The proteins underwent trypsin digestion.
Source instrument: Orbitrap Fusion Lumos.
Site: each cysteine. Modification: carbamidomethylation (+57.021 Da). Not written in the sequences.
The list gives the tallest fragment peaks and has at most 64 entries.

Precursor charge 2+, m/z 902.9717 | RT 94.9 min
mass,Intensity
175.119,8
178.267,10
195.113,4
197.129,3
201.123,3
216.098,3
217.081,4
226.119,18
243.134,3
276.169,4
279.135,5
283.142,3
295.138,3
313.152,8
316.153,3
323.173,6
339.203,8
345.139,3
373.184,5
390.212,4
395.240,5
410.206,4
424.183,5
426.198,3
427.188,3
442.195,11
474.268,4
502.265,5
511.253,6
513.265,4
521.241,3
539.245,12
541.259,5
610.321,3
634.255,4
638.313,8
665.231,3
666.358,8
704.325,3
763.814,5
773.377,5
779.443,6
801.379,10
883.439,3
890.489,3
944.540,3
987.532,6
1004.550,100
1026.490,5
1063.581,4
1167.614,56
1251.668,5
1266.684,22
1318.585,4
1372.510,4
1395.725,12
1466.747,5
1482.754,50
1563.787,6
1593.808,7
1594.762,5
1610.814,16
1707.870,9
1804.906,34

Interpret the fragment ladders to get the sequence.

In neutral form, the 2+ precursor at m/z 902.9717 has a mass of 1803.929 Da.

y fragments, read from the C-terminus, starting with one water and one proton (19.018):
y1 175.119: +156.101 = R
y2 276.169: +101.050 = T
y3 390.212: +114.043 = N
y5 666.358: +276.146 = maybe L/I + Y; order not shown
y6 779.443: +113.085 = L/I
y8 1004.550: +225.107 = maybe P + Q; order not shown
y9 1167.614: +163.064 = Y
y10 1266.684: +99.070 = V
y11 1395.725: +129.041 = E
y12 1482.754: +87.029 = S
y13 1610.814: +128.060 = Q
y14 1707.870: +97.056 = P
Subtract the last y ion from the whole peptide (MH+): 97.07 = P

Reading the b ions from the N-terminus, with a proton (1.007) as the start:
b2 195.113: +194.106 = tentatively P + P
b3 323.173: +128.060 = Q
b4 410.206: +87.033 = S
b5 539.245: +129.039 = E
b6 638.313: +99.068 = V
b7 801.379: +163.066 = Y
b9 1026.490: +225.111 = maybe P + Q; order not shown

Sequence with mass gaps: PPQSEVY{225.111}L{276.146}NTR. L = Leu or Ile.

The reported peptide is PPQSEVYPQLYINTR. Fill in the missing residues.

- PQ: calculated 225.111, observed 225.111
- YI: calculated 276.147, observed 276.146
The peptide's calculated mass is 1803.916 Da.

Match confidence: fairly confident, 90%
Ion assignments:
y1	175.119
y2	276.169
y3	390.212
y5	666.358
y6	779.443
y8	1004.550
y9	1167.614
y10	1266.684
y11	1395.725
y12	1482.754
y13	1610.814
y14	1707.870
b2	195.113
b3	323.173
b4	410.206
b5	539.245
b6	638.313
b7	801.379
b9	1026.490
y3-NH3	373.184
y8-NH3	987.532
y13-NH3	1593.808
b5-H2O	521.241
a5	511.253
a6	610.321
int(QS)	216.098
int(SE)	217.081
int(PQ)	226.119
int(PQS-H2O)	295.138
int(PQS)	313.152
int(PQL)	339.203
int(QSE)	345.139
int(PQSE)	442.195
int(YPQL)	502.265
int(PQSEV)	541.259
int(PQSEVY)	704.325